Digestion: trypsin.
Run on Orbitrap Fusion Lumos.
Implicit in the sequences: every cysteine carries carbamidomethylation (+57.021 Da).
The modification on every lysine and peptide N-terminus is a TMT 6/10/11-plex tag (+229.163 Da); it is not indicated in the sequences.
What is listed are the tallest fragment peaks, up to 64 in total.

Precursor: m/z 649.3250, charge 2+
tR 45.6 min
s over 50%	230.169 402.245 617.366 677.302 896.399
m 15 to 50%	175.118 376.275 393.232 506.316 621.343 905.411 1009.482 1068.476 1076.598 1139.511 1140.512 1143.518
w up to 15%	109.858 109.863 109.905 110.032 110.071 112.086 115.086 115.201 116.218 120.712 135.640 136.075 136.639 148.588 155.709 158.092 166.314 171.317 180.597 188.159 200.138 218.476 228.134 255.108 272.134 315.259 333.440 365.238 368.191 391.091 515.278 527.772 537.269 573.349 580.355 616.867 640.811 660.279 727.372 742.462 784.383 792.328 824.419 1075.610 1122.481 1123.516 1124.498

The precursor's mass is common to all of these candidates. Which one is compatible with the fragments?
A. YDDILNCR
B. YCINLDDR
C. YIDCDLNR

C fits best.

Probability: 0.99
Assignments:
112.09: imm(R-NH3)
136.08: imm(Y)
158.09: y1-NH3
175.12: y1
200.14: LN-CO internal
228.13: LN internal
230.17: tag ion
272.13: y2-NH3
365.24: a1
391.09: DCD internal
393.23: b1
402.25: y3
506.32: b2
621.34: b3
640.81: parent-NH3++
660.28: y5-NH3
677.30: y5
792.33: y6
896.40: b5
905.41: y7
1009.48: b6
1123.52: b7